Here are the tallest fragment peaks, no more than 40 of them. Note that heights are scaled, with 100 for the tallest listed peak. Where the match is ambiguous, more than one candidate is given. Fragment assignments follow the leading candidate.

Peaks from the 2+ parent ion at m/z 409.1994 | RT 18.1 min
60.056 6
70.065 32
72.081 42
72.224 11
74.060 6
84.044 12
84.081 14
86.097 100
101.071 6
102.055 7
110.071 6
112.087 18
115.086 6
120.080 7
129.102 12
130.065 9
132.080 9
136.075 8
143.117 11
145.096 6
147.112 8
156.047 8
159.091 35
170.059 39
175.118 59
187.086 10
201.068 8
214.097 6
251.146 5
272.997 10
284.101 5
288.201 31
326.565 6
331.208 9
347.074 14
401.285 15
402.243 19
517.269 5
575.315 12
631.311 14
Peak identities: 175.118 -> y1, 331.208 -> y3, 402.243 -> y4, 517.269 -> y5, 631.311 -> y6, 284.101 -> b2-NH3, 72.081 -> imm(V), 112.087 -> imm(R-NH3), 159.091 -> imm(W)
Peptide call: WNDAGVR
Estimated confidence: 99%
Next best: nothing close
Monoisotopic mass: 816.3879 Da
Share of listed intensity explained: 32%
Bond coverage: 5 of 6
Species: Nitrospira moscoviensis
Measured neutral mass: 816.384 Da
Order taken from the database: G5-V6

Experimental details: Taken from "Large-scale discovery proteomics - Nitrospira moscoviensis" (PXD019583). Biological source: Nitrospira moscoviensis. The sample: run type: fraction series; strain: M-1; genome: NZ_CP011801.1; material: cells; medium: NOB mineral salts medium with nitrite; setting: membrane bioreactor, steady state; extract: soluble protein fraction, high pH reversed-phase fractionated; fraction: high pH fraction 2. The protease used was trypsin. Source instrument: Q Exactive.